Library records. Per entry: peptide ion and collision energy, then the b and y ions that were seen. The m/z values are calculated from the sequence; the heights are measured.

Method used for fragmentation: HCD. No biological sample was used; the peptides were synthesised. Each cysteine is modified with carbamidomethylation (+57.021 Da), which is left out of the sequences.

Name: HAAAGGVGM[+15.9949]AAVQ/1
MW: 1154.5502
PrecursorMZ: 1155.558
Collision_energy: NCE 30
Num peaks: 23
147.0764 3 y1+
209.1033 28 b2+
246.1448 5 y2+
280.1404 26 b3+
317.1819 3 y3+
351.1775 33 b4+
388.2191 2 y4+
408.1990 20 b5+
465.2205 34 b6+
535.2545 2 y5+
564.2889 100 b7+
592.2759 6 y6+
621.3104 37 b8+
691.3444 4 y7+
748.3658 6 y8+
768.3458 28 b9+
805.3873 9 y9+
839.3829 34 b10+
876.4244 6 y10+
910.4200 63 b11+
947.4615 7 y11+
1009.4884 68 b12+
1018.4986 3 y12+

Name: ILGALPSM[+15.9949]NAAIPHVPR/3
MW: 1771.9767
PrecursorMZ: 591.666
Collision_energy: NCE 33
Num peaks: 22
175.1190 3 y1+
227.1754 14 b2+
254.6532 3 y4++
272.1717 25 y2+
284.1969 15 b3+
303.1795 9 y5++
355.2340 21 b4+
371.2401 6 y3+
468.3181 3 b5+
508.2990 4 y4+
561.2979 3 y10++
604.8138 3 y11++
605.3518 100 y5+
653.3403 36 y12++
709.8823 7 y13++
718.4359 13 y6+
789.4730 20 y7+
860.5101 8 y8+
974.5530 11 y9+
1121.5884 2 y10+
1208.6205 2 y11+
1305.6732 4 y12+

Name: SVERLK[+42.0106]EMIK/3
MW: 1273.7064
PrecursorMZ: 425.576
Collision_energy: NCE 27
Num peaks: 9
147.1128 7 y1+
187.1077 8 b2+
260.1969 2 y2+
391.2374 1 y3+
480.2890 7 y7++
520.2800 2 y4+
544.8102 100 y8++
594.3445 10 y9++
690.3855 2 y5+